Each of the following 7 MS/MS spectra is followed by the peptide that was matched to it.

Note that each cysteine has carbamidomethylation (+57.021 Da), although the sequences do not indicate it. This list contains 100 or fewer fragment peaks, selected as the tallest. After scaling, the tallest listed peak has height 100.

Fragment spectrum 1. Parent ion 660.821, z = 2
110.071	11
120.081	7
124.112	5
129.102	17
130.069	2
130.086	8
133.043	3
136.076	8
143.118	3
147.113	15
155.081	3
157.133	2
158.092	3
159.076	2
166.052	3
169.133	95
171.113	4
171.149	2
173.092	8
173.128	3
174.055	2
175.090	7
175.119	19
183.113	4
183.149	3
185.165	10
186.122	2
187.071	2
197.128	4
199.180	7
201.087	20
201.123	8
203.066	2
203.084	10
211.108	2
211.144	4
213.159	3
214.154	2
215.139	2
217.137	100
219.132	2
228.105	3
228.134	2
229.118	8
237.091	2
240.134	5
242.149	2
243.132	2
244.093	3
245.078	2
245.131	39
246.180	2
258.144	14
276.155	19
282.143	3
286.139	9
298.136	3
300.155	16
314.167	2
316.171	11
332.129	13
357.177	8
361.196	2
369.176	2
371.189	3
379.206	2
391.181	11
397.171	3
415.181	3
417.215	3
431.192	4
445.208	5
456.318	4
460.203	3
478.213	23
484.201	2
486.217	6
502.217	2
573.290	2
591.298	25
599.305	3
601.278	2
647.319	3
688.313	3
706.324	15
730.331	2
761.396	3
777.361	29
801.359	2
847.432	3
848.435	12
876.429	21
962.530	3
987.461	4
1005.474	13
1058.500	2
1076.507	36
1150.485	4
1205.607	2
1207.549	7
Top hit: IMAEVADLSDEK (prob. 99%)
Formula: C55H93N13O22S; Cleavages seen: 11 of 11
Assignments:
147.11 y1+
276.16 y2+
391.18 y3+
478.21 y4+
591.30 y5+
706.32 y6+
777.36 y7+
876.43 y8+
1005.47 y9+
1076.51 y10+
1207.55 y11+
245.13 b2+
316.17 b3+
445.21 b4+
129.10 y1-H2O+
130.09 y1-NH3+
258.14 y2-H2O+
460.20 y4-H2O+
573.29 y5-H2O+
688.31 y6-H2O+
987.46 y9-H2O+
1058.50 y10-H2O+
217.14 a2+
417.22 a4+
143.12 int(VA-CO)
159.08 int(AD-CO)
171.11 int(VA)
173.09 int(AE-CO)
173.13 int(LS-CO)
175.09 int(MA-CO)
183.11 int(LS-H2O)
187.07 int(AD)
201.09 int(AE)
201.12 int(LS)
203.07 int(SD)
203.08 int(MA)
211.11 int(EV-H2O)
229.12 int(EV)
245.08 int(DE)
282.14 int(AEV-H2O)
286.14 int(VAD)
300.16 int(AEV)
332.13 int(MAE)
371.19 int(AEVA)
415.18 int(EVAD)
431.19 int(MAEV)

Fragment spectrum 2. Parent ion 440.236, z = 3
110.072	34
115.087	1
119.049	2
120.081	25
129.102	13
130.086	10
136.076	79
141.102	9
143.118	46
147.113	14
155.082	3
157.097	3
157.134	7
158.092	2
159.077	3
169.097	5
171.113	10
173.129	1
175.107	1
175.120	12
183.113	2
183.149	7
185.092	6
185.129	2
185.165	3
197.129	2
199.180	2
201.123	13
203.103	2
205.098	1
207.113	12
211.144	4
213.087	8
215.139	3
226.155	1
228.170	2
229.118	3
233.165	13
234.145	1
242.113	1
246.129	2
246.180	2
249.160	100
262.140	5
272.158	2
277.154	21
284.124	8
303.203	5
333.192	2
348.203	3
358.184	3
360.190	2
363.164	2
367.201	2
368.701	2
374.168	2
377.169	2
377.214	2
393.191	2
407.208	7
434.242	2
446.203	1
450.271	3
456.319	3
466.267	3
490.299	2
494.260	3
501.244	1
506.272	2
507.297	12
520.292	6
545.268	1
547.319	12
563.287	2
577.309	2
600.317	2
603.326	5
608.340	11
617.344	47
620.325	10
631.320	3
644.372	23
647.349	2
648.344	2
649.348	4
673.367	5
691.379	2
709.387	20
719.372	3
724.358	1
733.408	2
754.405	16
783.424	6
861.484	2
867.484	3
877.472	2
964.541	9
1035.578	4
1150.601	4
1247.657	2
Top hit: APDAPLHPLTMR (prob. 99%)
Formula: C58H95N17O16S; Cleavages seen: 10 of 11
Assignments:
175.12 y1+
407.21 y3+
520.29 y4+
617.34 y5+
754.41 y6+
867.48 y7+
964.54 y8+
1035.58 y9+
1150.60 y10+
1247.66 y11+
169.10 b2+
284.12 b3+
158.09 y1-NH3+
600.32 y5-NH3+
368.70 y6-H2O++
141.10 a2+
348.20 int(PLH)
494.26 int(PDAPL)
631.32 int(PDAPLH)
110.07 imm. H

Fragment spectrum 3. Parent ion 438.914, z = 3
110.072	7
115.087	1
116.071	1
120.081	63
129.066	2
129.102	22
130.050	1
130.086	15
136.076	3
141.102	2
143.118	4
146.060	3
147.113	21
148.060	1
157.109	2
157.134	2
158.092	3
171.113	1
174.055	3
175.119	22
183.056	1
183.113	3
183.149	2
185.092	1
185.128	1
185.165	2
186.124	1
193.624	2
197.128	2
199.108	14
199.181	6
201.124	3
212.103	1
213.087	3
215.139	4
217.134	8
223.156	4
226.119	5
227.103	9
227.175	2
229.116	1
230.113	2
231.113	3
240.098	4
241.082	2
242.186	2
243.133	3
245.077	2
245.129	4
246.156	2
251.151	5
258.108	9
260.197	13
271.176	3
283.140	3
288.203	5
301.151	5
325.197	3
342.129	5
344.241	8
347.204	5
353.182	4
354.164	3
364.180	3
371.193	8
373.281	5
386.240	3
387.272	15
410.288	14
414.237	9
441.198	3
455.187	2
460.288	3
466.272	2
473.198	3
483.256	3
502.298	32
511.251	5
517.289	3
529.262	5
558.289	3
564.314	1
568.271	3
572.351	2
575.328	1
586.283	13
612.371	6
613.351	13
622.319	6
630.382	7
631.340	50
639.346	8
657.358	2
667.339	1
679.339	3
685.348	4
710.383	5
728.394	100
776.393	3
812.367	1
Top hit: KGDIDGVQEIIK (prob. 99%)
Formula: C57H99N15O20; Cleavages seen: 9 of 11
Assignments:
147.11 y1+
260.20 y2+
373.28 y3+
630.38 y5+
186.12 b2+
301.15 b3+
414.24 b4+
529.26 b5+
586.28 b6+
685.35 b7+
129.10 y1-H2O+
130.09 y1-NH3+
242.19 y2-H2O+
612.37 y5-H2O+
613.35 y5-NH3+
283.14 b3-H2O+
199.11 b4-NH3++
511.25 b5-H2O+
568.27 b6-H2O+
667.34 b7-H2O+
386.24 a4+
558.29 a6+
657.36 a7+
353.18 int(QEI-H2O)
371.19 int(QEI)

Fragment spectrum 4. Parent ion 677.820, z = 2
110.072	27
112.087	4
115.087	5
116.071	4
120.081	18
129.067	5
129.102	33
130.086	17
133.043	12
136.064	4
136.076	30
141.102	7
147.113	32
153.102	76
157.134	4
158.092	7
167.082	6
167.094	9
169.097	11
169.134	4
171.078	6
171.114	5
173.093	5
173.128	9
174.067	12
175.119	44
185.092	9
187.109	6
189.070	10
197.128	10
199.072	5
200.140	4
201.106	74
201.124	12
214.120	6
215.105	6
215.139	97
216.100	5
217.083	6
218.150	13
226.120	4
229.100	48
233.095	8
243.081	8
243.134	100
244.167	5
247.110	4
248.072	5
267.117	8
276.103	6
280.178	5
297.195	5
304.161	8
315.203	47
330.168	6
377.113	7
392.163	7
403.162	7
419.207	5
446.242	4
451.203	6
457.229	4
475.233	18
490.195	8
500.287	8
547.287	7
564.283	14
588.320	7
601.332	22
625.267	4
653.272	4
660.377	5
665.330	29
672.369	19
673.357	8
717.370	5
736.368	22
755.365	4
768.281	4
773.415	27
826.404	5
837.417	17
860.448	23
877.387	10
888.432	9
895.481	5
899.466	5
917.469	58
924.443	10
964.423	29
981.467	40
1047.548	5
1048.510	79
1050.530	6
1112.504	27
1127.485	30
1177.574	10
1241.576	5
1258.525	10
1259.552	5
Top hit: IEMGSTATLM(ox)ER (prob. 99%)
Formula: C54H95N15O21S2; Cleavages seen: 10 of 11
Assignments:
175.12 y1+
304.16 y2+
451.20 y3+
564.28 y4+
665.33 y5+
736.37 y6+
837.42 y7+
419.21 y7++
924.44 y8+
981.47 y9+
1112.50 y10+
243.13 b2+
158.09 y1-NH3+
500.29 y4-CH4SO+
601.33 y5-CH4SO+
672.37 y6-CH4SO+
773.42 y7-CH4SO+
860.45 y8-CH4SO+
917.47 y9-CH4SO+
1048.51 y10-CH4SO+
215.14 a2+
276.10 int(MGS)
112.09 imm. R-NH3

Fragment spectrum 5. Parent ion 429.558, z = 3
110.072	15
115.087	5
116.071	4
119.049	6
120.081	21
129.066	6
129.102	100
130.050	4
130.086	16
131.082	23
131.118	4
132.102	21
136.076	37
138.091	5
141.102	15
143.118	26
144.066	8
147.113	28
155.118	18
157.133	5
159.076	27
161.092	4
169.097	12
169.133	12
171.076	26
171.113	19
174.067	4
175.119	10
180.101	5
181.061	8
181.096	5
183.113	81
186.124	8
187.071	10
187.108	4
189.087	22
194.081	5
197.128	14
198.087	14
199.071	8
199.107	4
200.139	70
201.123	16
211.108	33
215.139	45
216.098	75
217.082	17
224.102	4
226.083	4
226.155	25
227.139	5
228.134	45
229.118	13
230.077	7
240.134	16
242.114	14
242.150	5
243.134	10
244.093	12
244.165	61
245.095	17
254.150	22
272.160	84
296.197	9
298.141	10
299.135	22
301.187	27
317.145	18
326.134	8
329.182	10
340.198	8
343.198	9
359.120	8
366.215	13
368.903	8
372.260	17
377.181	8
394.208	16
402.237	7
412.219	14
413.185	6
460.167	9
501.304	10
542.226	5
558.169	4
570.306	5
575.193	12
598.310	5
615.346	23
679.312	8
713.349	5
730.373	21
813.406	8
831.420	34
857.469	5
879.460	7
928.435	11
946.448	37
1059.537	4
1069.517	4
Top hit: LNLDTDNEKPK (prob. 99%)
Formula: C54H91N15O21; Cleavages seen: 9 of 10
Assignments:
147.11 y1+
244.17 y2+
372.26 y3+
501.30 y4+
615.35 y5+
730.37 y6+
831.42 y7+
946.45 y8+
1059.54 y9+
228.13 b2+
129.10 y1-H2O+
130.09 y1-NH3+
226.16 y2-H2O+
227.14 y2-NH3+
242.15 y4-H2O++
713.35 y6-NH3+
813.41 y7-H2O+
928.44 y8-H2O+
211.11 b2-NH3+
200.14 a2+
359.12 int(DNE)
460.17 int(TDNE)

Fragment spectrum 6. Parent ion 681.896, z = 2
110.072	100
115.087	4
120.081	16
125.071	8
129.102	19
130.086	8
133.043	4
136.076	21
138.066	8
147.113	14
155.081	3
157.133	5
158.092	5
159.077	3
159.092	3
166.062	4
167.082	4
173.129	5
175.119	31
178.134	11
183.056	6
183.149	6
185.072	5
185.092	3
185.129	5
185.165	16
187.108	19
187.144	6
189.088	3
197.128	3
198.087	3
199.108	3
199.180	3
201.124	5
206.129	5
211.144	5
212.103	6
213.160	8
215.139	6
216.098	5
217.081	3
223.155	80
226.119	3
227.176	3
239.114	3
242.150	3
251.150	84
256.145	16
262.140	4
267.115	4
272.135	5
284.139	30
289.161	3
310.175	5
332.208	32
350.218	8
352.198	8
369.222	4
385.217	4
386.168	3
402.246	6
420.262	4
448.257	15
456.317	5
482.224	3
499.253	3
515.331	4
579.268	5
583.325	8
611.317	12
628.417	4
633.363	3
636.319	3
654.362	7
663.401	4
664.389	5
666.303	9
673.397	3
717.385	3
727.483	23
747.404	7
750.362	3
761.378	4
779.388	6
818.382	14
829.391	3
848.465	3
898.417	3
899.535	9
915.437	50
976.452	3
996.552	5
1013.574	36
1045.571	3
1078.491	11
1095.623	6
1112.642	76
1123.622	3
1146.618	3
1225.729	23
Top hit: HLVNGDVLILNR (prob. 99%)
Formula: C60H103N19O17; Cleavages seen: 10 of 11
Assignments:
175.12 y1+
289.16 y2+
402.25 y3+
515.33 y4+
628.42 y5+
727.48 y6+
899.54 y8+
1013.57 y9+
1112.64 y10+
1225.73 y11+
251.15 b2+
350.22 b3+
848.47 b8+
158.09 y1-NH3+
272.14 y2-NH3+
385.22 y3-NH3+
996.55 y9-NH3+
1095.62 y10-NH3+
332.21 b3-H2O+
223.16 a2+
185.17 int(LV-CO)
199.18 int(LI-CO)
213.16 int(LV)
227.18 int(LI)
386.17 int(VNGD)
110.07 imm. H

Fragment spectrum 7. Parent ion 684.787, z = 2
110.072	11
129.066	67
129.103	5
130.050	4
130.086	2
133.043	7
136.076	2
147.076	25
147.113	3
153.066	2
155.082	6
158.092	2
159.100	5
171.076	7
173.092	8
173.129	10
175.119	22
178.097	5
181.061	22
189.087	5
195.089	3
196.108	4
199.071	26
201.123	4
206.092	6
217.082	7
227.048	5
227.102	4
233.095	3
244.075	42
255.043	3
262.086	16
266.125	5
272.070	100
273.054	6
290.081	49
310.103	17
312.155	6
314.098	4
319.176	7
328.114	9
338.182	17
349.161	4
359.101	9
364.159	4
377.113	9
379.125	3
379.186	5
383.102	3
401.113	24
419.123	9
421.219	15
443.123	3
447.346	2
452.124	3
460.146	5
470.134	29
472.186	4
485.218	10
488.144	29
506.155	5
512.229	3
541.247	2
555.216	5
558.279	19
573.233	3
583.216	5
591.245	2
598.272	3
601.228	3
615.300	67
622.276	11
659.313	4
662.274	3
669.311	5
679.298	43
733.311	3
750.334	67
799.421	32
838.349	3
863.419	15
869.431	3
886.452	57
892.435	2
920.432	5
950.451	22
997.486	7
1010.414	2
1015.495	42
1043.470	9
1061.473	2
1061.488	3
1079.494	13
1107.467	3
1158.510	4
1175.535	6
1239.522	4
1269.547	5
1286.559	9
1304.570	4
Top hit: ECESIAGHM(ox)YR (prob. 99%)
Formula: C55H85N17O20S2; Cleavages seen: 10 of 10
Assignments:
175.12 y1+
338.18 y2+
485.22 y3+
622.28 y4+
679.30 y5+
750.33 y6+
863.42 y7+
950.45 y8+
1079.49 y9+
1239.52 y10+
290.08 b2+
419.12 b3+
506.16 b4+
158.09 y1-NH3+
421.22 y3-CH4SO+
558.28 y4-CH4SO+
615.30 y5-CH4SO+
662.27 y5-NH3+
733.31 y6-NH3+
799.42 y7-CH4SO+
886.45 y8-CH4SO+
1015.50 y9-CH4SO+
1061.49 y9-H2O+
272.07 b2-H2O+
401.11 b3-H2O+
488.14 b4-H2O+
601.23 b5-H2O+
262.09 a2+
266.13 int(AGH)
359.10 int(CES-H2O)
377.11 int(CES)
110.07 imm. H
133.04 imm. C(cam)
136.08 imm. Y

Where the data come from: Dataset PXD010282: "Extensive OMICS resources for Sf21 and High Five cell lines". The study covers Spodoptera frugiperda and Trichoplusia ni. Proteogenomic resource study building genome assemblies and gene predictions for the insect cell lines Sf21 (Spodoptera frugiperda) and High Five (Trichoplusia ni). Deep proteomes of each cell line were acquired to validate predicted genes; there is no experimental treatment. The proteins were cleaved with trypsin. These are deconvoluted peaks, so an ion of higher charge, the precursor included, can appear at its 1+ m/z.